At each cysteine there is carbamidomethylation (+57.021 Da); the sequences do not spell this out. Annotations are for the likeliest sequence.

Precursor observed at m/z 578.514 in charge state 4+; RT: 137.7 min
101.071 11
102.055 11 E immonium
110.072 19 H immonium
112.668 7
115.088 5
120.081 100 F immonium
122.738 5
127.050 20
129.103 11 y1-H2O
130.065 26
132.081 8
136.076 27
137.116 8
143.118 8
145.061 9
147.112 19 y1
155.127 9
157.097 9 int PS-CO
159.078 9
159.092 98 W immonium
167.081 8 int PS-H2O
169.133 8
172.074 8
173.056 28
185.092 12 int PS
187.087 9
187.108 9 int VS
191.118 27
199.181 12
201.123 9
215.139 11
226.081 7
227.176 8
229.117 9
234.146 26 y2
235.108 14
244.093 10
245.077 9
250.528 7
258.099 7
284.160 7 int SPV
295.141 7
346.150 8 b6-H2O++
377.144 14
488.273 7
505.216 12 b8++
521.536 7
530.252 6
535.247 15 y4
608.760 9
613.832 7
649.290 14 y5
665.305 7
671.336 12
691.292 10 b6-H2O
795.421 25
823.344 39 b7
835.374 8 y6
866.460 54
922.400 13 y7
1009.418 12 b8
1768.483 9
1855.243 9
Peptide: HHEGFTNWPSPVSWNWN(+0.98)SK
Confidence: probable, 85%
Chemical formula: C107H139N29O30
Calculated monoisotopic mass: 2310.0243 Da
Intensity explained: 48%
Bonds covered: 8 of 18
Protein: Tissue alpha-L-fucosidase (FUCA1, P04066)
Residues: 138-156
Taxon: Homo sapiens
Neutral mass: 2310.027 Da
Order not fixed by the main ion series: H1-N7, P9-V12, W16-N17

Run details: Taxon: Homo sapiens. Conditions of this sample: material: prostate tissue, FFPE radical prostatectomy; extract: whole cell protein extract, FASP digest; method: super-SILAC spike-in, SAX fractionation, Q Exactive. Proteolysis: trypsin. The spectra were recorded with HCD fragmentation.